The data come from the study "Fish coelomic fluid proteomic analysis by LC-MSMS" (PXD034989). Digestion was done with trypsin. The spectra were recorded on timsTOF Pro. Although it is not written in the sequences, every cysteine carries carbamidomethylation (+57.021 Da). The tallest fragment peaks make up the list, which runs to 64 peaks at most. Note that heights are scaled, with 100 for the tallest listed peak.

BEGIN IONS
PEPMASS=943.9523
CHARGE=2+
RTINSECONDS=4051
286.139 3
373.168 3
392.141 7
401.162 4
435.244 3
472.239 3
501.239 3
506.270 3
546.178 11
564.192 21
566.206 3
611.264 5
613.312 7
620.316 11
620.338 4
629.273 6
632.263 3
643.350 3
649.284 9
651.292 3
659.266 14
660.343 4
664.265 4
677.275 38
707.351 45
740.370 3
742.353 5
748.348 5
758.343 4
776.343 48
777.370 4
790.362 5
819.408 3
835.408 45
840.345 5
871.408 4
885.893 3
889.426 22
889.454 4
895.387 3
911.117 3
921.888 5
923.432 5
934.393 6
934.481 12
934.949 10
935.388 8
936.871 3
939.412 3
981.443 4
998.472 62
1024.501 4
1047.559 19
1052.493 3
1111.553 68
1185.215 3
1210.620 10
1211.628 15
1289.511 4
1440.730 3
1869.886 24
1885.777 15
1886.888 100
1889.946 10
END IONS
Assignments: 1886.89 p, 1111.55 y9, 998.47 y8, 776.34 b7, 835.41 y7, 707.35 y6, 677.28 b6, 889.43 b8, 564.19 b5, 1047.56 y9-CH4SO, 659.27 b6-H2O, 546.18 b5-H2O, 620.32 y5, 934.95 p-H2O^2, 1210.62 y10, 649.28 a6, 392.14 b3, 748.35 a7, 871.41 b8-H2O, 401.16 int(DGDL), 981.44 y8-NH3, 1024.50 a9, 1052.49 b9, 286.14 int(GDL), 643.35 y6-CH4SO, 506.27 y4
Top hit: FEDGDLVLYQSNAM[Oxidation]LR
Est. probability: 0.99
Not ruled out: none found
Calculated mass: 1885.8880 Da; Explained intensity: 73%; Order taken from the database: F1-D3, G4-D5, A13-R16